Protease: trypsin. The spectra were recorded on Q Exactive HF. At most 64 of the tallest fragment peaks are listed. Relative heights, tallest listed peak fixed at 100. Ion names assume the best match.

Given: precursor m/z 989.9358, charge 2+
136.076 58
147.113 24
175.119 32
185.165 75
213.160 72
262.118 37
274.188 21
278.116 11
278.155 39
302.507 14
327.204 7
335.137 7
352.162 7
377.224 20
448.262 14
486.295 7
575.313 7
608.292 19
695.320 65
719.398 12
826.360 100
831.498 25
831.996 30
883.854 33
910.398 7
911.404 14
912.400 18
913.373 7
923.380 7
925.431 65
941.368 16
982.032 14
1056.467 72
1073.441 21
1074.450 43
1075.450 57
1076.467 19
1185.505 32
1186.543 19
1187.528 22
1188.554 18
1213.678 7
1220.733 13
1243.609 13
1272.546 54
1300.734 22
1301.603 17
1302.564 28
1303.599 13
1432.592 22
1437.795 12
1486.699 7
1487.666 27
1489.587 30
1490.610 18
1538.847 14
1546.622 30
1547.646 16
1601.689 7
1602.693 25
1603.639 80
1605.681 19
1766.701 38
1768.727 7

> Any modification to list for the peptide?
Yes, carbamidomethylation on C7 and carbamidomethylation on C14.

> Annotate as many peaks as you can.
136.076 immonium Y
147.113 y1
185.165 a2
213.160 b2
278.155 y2
335.137 int YGGG
377.224 y3
448.262 y4
608.292 y5
695.320 y6
826.360 y7
883.854 y16(2+)
923.380 b9
925.431 y8
1056.467 y9
1185.505 y10
1272.546 y11
1432.592 y12
1489.587 y13
1546.622 y14
1603.639 y15
1766.701 y16

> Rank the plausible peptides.
IVYGGGC[Carbamidomethyl]SEMVMSC[Carbamidomethyl]AVMK (confidence 99%)